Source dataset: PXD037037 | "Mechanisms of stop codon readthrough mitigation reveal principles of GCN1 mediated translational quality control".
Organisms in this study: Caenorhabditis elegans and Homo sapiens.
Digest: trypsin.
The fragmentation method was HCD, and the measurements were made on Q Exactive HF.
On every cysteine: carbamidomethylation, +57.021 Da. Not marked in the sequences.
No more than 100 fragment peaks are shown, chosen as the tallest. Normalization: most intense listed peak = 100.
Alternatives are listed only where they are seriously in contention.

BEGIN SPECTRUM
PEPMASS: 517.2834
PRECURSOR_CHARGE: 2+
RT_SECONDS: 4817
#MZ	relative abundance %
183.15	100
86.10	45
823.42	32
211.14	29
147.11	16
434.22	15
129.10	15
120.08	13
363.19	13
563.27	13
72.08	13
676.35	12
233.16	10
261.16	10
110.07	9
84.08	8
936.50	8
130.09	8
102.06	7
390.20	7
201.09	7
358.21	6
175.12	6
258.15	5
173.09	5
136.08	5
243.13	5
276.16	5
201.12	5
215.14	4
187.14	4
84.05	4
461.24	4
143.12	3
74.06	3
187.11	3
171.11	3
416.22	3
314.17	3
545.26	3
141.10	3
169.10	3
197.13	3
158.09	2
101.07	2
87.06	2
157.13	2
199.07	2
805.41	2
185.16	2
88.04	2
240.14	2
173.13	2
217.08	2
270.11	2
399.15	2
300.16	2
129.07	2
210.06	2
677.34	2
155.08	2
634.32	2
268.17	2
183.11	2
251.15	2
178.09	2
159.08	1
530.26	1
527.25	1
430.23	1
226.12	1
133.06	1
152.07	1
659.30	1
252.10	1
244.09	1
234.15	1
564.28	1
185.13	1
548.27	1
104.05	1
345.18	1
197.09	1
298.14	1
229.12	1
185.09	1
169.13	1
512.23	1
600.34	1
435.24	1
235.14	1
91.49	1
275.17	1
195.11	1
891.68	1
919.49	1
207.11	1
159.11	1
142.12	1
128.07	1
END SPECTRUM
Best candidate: PIFLEASEK
Estimated probability: 99%
Mods: none
Molecular formula: C48H76N10O15
Calculated mass: 1032.5492 Da
Mass error: +3.0 ppm
Explained intensity: 76%
Cleavages seen: 8 of 8
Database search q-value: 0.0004
Taxon: Caenorhabditis elegans
Measured neutral mass: 1032.552 Da
Stretches of unproven order: none
Labelled peaks:
183.15 → a(2)+
86.10 → imm. L/I
823.42 → y(7)+
211.14 → b(2)+
147.11 → y(1)+
434.22 → y(4)+
129.10 → y(1)-H2O+
120.08 → imm. F
363.19 → y(3)+
563.27 → y(5)+
676.35 → y(6)+
233.16 → internal IF-CO
261.16 → internal IF
84.08 → imm. K-NH3
936.50 → y(8)+
130.09 → y(1)-NH3+
102.06 → imm. E
390.20 → internal FLE
201.09 → internal EA
358.21 → b(3)+
258.15 → y(2)-H2O+
173.09 → internal EA-CO
243.13 → internal LE
276.16 → y(2)+
215.14 → internal LE-CO
84.05 → imm. E-H2O
461.24 → internal FLEA
416.22 → y(4)-H2O+
314.17 → internal LEA
545.26 → y(5)-H2O+
199.07 → internal SE-H2O
805.41 → y(7)-H2O+
217.08 → internal SE
159.08 → internal AS
345.18 → y(3)-H2O+
600.34 → b(5)+